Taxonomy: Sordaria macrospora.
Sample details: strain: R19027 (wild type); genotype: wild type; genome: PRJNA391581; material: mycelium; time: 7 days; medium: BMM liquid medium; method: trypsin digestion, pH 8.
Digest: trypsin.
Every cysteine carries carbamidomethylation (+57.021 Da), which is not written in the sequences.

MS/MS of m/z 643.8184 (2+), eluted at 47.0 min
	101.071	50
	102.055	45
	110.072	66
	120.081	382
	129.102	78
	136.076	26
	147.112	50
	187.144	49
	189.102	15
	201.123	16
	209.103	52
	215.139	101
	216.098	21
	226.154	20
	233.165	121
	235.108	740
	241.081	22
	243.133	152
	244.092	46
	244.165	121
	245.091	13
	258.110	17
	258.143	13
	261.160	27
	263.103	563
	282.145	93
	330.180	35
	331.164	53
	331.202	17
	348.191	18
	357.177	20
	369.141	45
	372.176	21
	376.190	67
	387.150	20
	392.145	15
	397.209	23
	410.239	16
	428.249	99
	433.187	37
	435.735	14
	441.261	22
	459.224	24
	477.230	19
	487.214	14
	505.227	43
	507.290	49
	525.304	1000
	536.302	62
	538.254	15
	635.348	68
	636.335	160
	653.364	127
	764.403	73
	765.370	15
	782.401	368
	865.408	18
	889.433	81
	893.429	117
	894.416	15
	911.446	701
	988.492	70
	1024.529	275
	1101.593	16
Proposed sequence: N[+0.9840]FIEEQPPSPK
Reliability: confident
Chemical formula: C58H87N13O20; Calculated monoisotopic mass: 1285.6190 Da; Precursor error: +2.5 ppm; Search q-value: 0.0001; Taxon: Sordaria macrospora; Neutral mass: 1285.622 Da; Order not shown by the fragments: N1-F2
Ion assignments: imm. Q (101.071) | imm. E (102.055) | imm. F (120.081) | y1-H2O+ (129.102) | y1+ (147.112) | internal IE-CO (215.139) | y2-H2O+ (226.154) | internal FI-CO (233.165) | a2+ (235.108) | internal IE (243.133) | y2+ (244.165) | b2-H2O+ (245.091) | internal EQ (258.110) | internal FI (261.160) | b2+ (263.103) | internal PPS (282.145) | y3+ (331.202) | a3+ (348.191) | internal EEQ-H2O (369.141) | internal IEE (372.176) | b3+ (376.190) | internal EEQ (387.150) | y4-H2O+ (410.239) | y4+ (428.249) | b4-H2O+ (487.214) | b4+ (505.227) | y5-H2O+ (507.290) | y5+ (525.304) | y6-H2O+ (635.348) | y6-NH3+ (636.335) | y6+ (653.364) | y7-H2O+ (764.403) | y7-NH3+ (765.370) | y7+ (782.401) | y8-H2O+ (893.429) | y8-NH3+ (894.416) | y8+ (911.446) | y9+ (1024.529)